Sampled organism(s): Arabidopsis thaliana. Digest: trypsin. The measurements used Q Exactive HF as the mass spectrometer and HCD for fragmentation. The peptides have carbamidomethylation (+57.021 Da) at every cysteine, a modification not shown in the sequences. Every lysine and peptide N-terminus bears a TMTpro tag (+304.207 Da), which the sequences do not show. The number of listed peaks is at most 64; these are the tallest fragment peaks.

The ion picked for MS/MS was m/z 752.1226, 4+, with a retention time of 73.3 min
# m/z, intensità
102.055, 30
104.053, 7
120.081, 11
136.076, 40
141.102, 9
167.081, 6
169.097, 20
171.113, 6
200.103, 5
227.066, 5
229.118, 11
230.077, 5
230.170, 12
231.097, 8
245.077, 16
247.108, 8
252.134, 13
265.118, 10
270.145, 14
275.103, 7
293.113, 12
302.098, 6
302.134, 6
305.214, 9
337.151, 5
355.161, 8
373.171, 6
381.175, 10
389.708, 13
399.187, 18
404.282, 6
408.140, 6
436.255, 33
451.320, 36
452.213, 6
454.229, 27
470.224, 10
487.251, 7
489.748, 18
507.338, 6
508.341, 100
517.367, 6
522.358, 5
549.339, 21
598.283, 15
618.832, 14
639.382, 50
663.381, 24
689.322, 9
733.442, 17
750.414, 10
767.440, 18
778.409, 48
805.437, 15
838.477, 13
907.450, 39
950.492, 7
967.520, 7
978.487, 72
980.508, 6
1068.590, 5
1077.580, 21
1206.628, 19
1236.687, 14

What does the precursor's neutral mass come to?
By the relation M = (m/z − 1.00728) × 4, M is 3004.461 Da.

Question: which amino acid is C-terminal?
K, that is, lysine.

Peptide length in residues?
Length: 22 residues.

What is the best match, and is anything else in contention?
MLNDEAVEYEDGVPATEAQMGK
Confidence: 99%

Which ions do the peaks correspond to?
102.055 (imm. E); 104.053 (imm. M); 136.076 (imm. Y); 141.102 (int PA-CO); 169.097 (int PA); 171.113 (int AV); 200.103 (int AQ); 227.066 (int DE-H2O); 229.118 (int VE); 230.077 (int ND); 231.097 (int TE); 245.077 (int DE); 252.134 (int PAT-H2O); 265.118 (int EY-CO); 270.145 (int PAT); 275.103 (int EY-H2O); 293.113 (int EY); 302.098 (int EDG); 302.134 (int ATE); 305.214 (whole tag); 373.171 (int ATEA); 399.187 (int PATE); 408.140 (int YED); 436.255 (b1); 451.320 (y1); 470.224 (int PATEA); 508.341 (y2); 549.339 (b2); 598.283 (int PATEAQ); 618.832 (y9²⁺); 639.382 (y3); 663.381 (b3); 750.414 (y4-NH3); 767.440 (y4); 778.409 (b4); 838.477 (y5); 907.450 (b5); 950.492 (y6-NH3); 967.520 (y6); 978.487 (b6)

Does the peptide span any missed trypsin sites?
No site was missed.

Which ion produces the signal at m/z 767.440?
That's y4 at m/z 767.440, in other words the last 4 residues (QMGK), charge 1+.